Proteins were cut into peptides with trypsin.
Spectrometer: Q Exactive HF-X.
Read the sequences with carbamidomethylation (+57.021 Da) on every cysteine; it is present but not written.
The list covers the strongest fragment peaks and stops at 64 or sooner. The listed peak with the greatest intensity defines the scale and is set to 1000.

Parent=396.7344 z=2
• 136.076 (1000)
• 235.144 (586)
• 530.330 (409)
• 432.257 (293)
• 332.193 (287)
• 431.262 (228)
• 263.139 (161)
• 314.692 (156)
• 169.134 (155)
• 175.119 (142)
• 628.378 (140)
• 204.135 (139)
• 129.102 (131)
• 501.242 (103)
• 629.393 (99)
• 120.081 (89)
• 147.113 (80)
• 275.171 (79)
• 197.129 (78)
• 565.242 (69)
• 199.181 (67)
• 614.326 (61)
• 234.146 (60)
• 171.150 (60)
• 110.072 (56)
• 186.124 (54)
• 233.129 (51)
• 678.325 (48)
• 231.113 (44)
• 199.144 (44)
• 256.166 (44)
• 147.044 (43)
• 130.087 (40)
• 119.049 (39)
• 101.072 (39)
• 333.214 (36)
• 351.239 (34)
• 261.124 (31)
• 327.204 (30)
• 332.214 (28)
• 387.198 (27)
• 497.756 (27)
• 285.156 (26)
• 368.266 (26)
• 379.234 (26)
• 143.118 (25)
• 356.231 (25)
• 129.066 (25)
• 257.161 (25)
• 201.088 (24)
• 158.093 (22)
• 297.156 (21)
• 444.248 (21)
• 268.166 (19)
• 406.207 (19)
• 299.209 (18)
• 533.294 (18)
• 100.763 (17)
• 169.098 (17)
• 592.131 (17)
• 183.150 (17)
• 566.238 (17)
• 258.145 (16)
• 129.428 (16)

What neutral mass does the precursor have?
791.454 Da, calculated as (m/z − 1.00728) × 2.

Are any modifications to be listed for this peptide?
Negative.

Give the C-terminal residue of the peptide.
K, that is, lysine.

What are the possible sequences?
YVVVGAGK
P(correct): 0.99
Other candidates: none close

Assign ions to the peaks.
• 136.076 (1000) [imm Y]
• 235.144 (586) [a2]
• 530.330 (409) [y6]
• 432.257 (293) [?]
• 332.193 (287) [y4]
• 431.262 (228) [y5]
• 263.139 (161) [b2]
• 314.692 (156) [?]
• 169.134 (155) [?]
• 175.119 (142) [?]
• 628.378 (140) [?]
• 204.135 (139) [y2]
• 129.102 (131) [y1-H2O]
• 501.242 (103) [?]
• 629.393 (99) [y7]
• 120.081 (89) [?]
• 147.113 (80) [y1]
• 275.171 (79) [y3]
• 197.129 (78) [?]
• 565.242 (69) [?]
• 199.181 (67) [?]
• 614.326 (61) [?]
• 234.146 (60) [?]
• 171.150 (60) [internal VV-CO]
• 110.072 (56) [?]
• 186.124 (54) [y2-H2O]
• 233.129 (51) [?]
• 678.325 (48) [?]
• 231.113 (44) [?]
• 199.144 (44) [internal VV]
• 256.166 (44) [internal VVG]
• 147.044 (43) [?]
• 130.087 (40) [y1-NH3]
• 119.049 (39) [?]
• 101.072 (39) [internal GA-CO]
• 333.214 (36) [?]
• 351.239 (34) [?]
• 261.124 (31) [?]
• 327.204 (30) [internal VVGA]
• 332.214 (28) [?]
• 387.198 (27) [?]
• 497.756 (27) [?]
• 285.156 (26) [internal VGAG]
• 368.266 (26) [?]
• 379.234 (26) [?]
• 143.118 (25) [?]
• 356.231 (25) [?]
• 129.066 (25) [internal GA]
• 257.161 (25) [y3-H2O]
• 201.088 (24) [?]
• 158.093 (22) [?]
• 297.156 (21) [?]
• 444.248 (21) [?]
• 268.166 (19) [?]
• 406.207 (19) [?]
• 299.209 (18) [?]
• 533.294 (18) [?]
• 100.763 (17) [?]
• 169.098 (17) [?]
• 592.131 (17) [?]
• 183.150 (17) [?]
• 566.238 (17) [?]
• 258.145 (16) [y3-NH3]
• 129.428 (16) [?]

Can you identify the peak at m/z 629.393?
The peak at m/z 629.393 comes from y7, that is, the last 7 residues (VVVGAGK), charge 1+.

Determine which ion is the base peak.
You are looking at imm Y at m/z 136.076, which corresponds to the immonium ion of tyrosine.

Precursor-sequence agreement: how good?
Calculated m/z 396.7343 implies an error of +0.1 ppm.